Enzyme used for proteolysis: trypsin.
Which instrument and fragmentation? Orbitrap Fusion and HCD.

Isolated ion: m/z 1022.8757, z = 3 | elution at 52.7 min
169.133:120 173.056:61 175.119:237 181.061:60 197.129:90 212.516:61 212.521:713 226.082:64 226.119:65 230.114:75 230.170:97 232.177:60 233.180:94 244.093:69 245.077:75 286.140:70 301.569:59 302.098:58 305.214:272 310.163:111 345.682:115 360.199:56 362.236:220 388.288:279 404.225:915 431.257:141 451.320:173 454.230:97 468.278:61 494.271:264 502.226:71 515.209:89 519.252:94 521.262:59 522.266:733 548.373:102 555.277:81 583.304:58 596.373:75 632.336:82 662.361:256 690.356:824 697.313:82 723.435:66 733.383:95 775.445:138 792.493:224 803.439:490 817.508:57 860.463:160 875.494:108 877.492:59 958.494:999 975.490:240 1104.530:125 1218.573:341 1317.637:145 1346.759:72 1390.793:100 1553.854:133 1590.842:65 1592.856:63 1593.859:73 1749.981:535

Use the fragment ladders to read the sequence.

The uncharged mass of the precursor at m/z 1022.8757 (3+) is 3065.605 Da.

y ions read from the C-terminal end; the starting point is water plus a proton (19.018):
y1 175.119: +156.101 = R
y3 404.225: +229.106 = a gap that fits Q + T (order open)
y4 519.252: +115.027 = D
y5 632.336: +113.084 = L/I
y6 733.383: +101.047 = T
y8 958.494: +225.111 = a gap that fits P + Q (order open)
y9 1390.793: +432.299 = K(+304.21)
y10 1553.854: +163.061 = Y
y12 1749.981: +196.127 = a gap that fits P + V (order open)
From: last y ion; to: whole peptide (MH+); difference: 1316.63 = an unassigned stretch

b series, N-terminal end first, starting from the mass of a proton (1.007):
b1 362.236: +361.229 = G with the terminal +304.21
b2 522.266: +160.030 = C(+57.02)
b4 690.356: +168.090 = a gap that fits A + P (order open)
b5 803.439: +113.083 = L/I
b6 860.463: +57.024 = G
b7 975.490: +115.027 = D
b8 1104.530: +129.040 = E
b9 1218.573: +114.043 = N
b10 1317.637: +99.064 = V

These singly charged ions give only part of the sequence: [+304.2071]-GC[+57.0215](168.090 Da)LGDENV(196.127 Da)YK[+304.2071](225.111 Da)TLD(229.106 Da)R. Any L could be I.

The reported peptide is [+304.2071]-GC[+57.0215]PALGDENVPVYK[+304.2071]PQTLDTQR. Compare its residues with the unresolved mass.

The gap of 168.090 is PA, calculated 168.090.
The gap of 196.127 is PV, calculated 196.121.
The gap of 225.111 is PQ, calculated 225.111.
The gap of 229.106 is TQ, calculated 229.106.
Whole peptide: calculated 3065.610 Da, measured 3065.605.

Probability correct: 99%
Fragment annotation:
958.494,y8
404.225,y3
690.356,b4
522.266,b2
1749.981,y12
803.439,b5
1218.573,b9
305.214,tag ion
494.271,a2
662.361,a4
975.490,b7
175.119,y1
792.493,PVYK[+304.2071] internal
362.236,b1
860.463,b6
1317.637,b10
775.445,a5
1553.854,y10
1104.530,b8
169.133,VP-CO internal
875.494,y12++
1390.793,y9
454.230,PALGD internal
733.383,y6
519.252,y4
197.129,VP internal
632.336,y5
555.277,PQTLD internal
230.114,QT internal
596.373,YK[+304.2071] internal
245.077,DE internal
502.226,y4-NH3
286.140,LGD internal
244.093,EN internal
226.119,PQ internal
226.082,EN-H2O internal
173.056,GD internal
302.098,GDE internal